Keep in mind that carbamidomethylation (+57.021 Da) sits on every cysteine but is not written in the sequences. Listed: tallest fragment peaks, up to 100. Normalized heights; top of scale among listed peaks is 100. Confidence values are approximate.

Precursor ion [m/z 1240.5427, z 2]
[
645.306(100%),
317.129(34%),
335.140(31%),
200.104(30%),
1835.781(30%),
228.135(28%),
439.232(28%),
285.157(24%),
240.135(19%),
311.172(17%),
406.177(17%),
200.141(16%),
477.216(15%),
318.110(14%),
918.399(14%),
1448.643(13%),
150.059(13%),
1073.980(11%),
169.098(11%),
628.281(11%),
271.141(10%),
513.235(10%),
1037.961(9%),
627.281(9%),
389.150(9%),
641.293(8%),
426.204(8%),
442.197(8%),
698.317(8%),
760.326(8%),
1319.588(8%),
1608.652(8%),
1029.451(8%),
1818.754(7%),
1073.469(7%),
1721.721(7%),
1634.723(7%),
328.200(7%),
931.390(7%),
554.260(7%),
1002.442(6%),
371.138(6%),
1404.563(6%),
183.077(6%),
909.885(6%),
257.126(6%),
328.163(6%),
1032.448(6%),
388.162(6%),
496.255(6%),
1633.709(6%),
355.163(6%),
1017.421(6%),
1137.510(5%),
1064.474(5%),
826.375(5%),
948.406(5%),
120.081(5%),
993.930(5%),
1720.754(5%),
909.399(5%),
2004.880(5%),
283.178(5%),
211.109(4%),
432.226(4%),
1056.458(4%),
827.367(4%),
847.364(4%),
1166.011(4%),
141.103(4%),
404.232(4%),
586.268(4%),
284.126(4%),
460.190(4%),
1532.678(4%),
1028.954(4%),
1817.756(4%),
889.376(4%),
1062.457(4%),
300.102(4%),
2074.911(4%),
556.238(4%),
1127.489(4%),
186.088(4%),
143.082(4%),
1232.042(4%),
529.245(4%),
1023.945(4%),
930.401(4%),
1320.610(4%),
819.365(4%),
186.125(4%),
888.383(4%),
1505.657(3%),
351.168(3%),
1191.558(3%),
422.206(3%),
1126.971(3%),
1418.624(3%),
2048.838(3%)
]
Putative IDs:
1) NLGFGGGSEENKEEGGASDPAAAQGM, probability 0.99
Mods: none | Calculated monoisotopic mass: 2479.0558 Da | Error: +6.1 ppm | Share of listed intensity explained: 81% | Protein's organism: Homo sapiens | Order taken from the database: N1-L2, G5-E9, K12-E13, P20-A21
Peak assignments:
150.059 → y1
335.140 → y3
406.177 → y4
477.216 → y5
645.306 → y7
760.326 → y8
847.364 → y9
918.399 → y10
1032.448 → y12
1418.624 → y15
1532.678 → y16
2048.838 → y22
1126.971 → y24++
228.135 → b2
285.157 → b3
432.226 → b4
819.365 → b9
948.406 → b10
1062.457 → b11
1319.588 → b13
1448.643 → b14
1505.657 → b15
1633.709 → b17
1720.754 → b18
1835.781 → b19
1002.442 → b21++
2074.911 → b22
1037.961 → b22++
1073.469 → b23++
1137.510 → b24++
1166.011 → b25++
317.129 → y3-H2O
318.110 → y3-NH3
389.150 → y4-NH3
460.190 → y5-NH3
628.281 → y7-NH3
211.109 → b2-NH3
529.245 → b6-NH3
586.268 → b7-NH3
930.401 → b10-H2O
931.390 → b10-NH3
1817.756 → b19-H2O
1818.754 → b19-NH3
909.399 → b19-H2O++
909.885 → b19-NH3++
993.930 → b21-NH3++
1028.954 → b22-H2O++
1029.451 → b22-NH3++
1064.474 → b23-H2O++
200.141 → a2
404.232 → a4
1232.042 → precursor-NH3++
141.103 → internal PA-CO
143.082 → internal AA
169.098 → internal PA
186.088 → internal QG
200.104 → internal AQ
240.135 → internal PAA
257.126 → internal AQG
271.141 → internal AAQ
284.126 → internal DPA
311.172 → internal PAAA
328.163 → internal AAQG
355.163 → internal DPAA
439.232 → internal PAAAQ
496.255 → internal PAAAQG
120.081 → immonium F
1073.980 → b23++ iso1
1634.723 → b17 iso1

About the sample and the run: The sample originates from Homo sapiens. Fragmented using HCD.